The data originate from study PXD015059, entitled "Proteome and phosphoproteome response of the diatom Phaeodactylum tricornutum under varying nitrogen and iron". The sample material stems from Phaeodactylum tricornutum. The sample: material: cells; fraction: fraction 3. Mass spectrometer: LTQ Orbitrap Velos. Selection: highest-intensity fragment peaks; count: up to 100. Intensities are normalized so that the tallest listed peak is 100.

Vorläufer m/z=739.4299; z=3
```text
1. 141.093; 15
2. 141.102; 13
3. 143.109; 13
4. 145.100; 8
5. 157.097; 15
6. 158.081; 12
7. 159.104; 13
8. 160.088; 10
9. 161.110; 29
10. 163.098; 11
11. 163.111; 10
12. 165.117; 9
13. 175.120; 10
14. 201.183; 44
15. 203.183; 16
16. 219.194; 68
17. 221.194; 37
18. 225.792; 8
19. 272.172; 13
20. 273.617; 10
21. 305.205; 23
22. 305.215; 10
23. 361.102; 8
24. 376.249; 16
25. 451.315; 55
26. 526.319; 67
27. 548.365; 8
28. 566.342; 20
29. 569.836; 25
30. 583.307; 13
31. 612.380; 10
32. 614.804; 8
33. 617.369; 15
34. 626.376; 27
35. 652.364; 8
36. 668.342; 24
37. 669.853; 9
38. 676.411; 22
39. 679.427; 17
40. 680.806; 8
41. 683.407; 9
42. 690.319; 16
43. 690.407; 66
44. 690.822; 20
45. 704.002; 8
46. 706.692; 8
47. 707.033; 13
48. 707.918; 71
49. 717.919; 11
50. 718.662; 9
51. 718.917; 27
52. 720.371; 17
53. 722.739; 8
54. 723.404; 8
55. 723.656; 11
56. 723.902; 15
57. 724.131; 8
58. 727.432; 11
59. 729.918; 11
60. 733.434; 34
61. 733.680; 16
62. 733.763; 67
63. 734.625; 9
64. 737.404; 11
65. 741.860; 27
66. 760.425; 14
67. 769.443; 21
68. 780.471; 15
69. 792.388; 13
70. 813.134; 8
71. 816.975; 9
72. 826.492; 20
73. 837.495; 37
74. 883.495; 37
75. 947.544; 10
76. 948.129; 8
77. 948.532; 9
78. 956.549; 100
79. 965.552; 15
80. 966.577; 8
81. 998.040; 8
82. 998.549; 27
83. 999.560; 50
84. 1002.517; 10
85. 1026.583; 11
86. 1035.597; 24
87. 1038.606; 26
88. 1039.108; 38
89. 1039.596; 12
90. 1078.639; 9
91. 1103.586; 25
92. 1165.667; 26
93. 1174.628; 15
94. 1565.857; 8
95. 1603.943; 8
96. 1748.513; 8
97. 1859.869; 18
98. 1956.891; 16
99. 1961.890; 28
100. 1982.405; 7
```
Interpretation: [iTRAQ8plex]-K[iTRAQ8plex]AQDSLQGTLDK[iTRAQ8plex] 99%
Modifications: an iTRAQ 8-plex tag on the N-terminus, an iTRAQ 8-plex tag on K1 and an iTRAQ 8-plex tag on K12; Calculated mass: 2215.2940 Da; Mass error: -11.8 ppm; Explained intensity: 31%; Backbone bonds with an ion: 8 of 11
Labelled peaks: 451.315 [y1], 566.342 [y2], 679.427 [y3], 780.471 [y4], 837.495 [y5], 965.552 [y6], 1078.639 [y7], 1165.667 [y8], 526.319 [b4^2], 569.836 [b5^2], 626.376 [b6^2], 690.407 [b7^2], 718.917 [b8^2], 769.443 [b9^2], 883.495 [b11^2], 947.544 [y6-18], 948.532 [y6-17], 617.369 [b6-18^2], 816.975 [b10-18^2], 733.434 [prec-18^3], 733.763 [prec-17^3], 305.215 [intact tag]